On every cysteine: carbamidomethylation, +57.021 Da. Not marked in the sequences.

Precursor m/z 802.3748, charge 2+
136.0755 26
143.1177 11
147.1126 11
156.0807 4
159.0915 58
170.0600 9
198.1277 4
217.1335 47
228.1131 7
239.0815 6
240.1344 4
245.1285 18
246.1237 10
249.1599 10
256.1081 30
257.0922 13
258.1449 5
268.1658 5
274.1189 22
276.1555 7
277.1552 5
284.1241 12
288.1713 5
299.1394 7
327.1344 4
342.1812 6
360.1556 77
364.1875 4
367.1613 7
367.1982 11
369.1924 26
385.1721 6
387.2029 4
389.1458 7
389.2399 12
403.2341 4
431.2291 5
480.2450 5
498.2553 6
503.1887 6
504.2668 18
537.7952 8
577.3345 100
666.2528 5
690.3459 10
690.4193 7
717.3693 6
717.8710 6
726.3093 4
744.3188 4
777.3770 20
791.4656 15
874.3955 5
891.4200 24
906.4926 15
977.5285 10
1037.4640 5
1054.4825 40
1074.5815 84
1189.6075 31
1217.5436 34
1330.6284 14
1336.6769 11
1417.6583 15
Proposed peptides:
#1 WSLYYNSWDLEK (confidence 99%)
Elemental formula: C77H102N16O22 | Calculated mass: 1602.7355 Da | Mass error: -0.3 ppm | Backbone bonds with an ion: 11 of 11 | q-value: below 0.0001 | From protein: Two component regulator three Y domain protein (Fjoh_0602, A5FMD2) | Taxon: Flavobacterium johnsoniae | Stretches of unproven order: none
Identified fragments:
ion	m/z
imm(Y)	136.0755
y1	147.1126
imm(W)	159.0915
a2	246.1237
b2-18	256.1081
y2-18	258.1449
b2	274.1189
y2	276.1555
internal SLY	364.1875
b3-18	369.1924
b3	387.2029
internal SWD	389.1458
y3	389.2399
internal NSWD	503.1887
y4	504.2668
y5	690.3459
y6	777.3770
y7-17	874.3955
y7	891.4200
y8-17	1037.4640
y8	1054.4825
y9	1217.5436
y10	1330.6284
y11	1417.6583
Probable co-eluting peptide: AVPFDPADTIPLGYK, 2+, precursor 802.42. Ions: b3 268.1658, y3 367.1982, y5 577.3345, y6 690.4193, y7 791.4656, y8 906.4926, y9 977.5285, y10 1074.5815, y11 1189.6075, y12 1336.6769

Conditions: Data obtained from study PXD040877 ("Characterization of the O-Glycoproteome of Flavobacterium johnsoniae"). Organism: Flavobacterium johnsoniae UW101. Sample conditions: strain: UW101; extract: SDS-PAGE gel bands, trypsin digest. For digestion, trypsin was used. For these measurements the instrument was Orbitrap Fusion Lumos.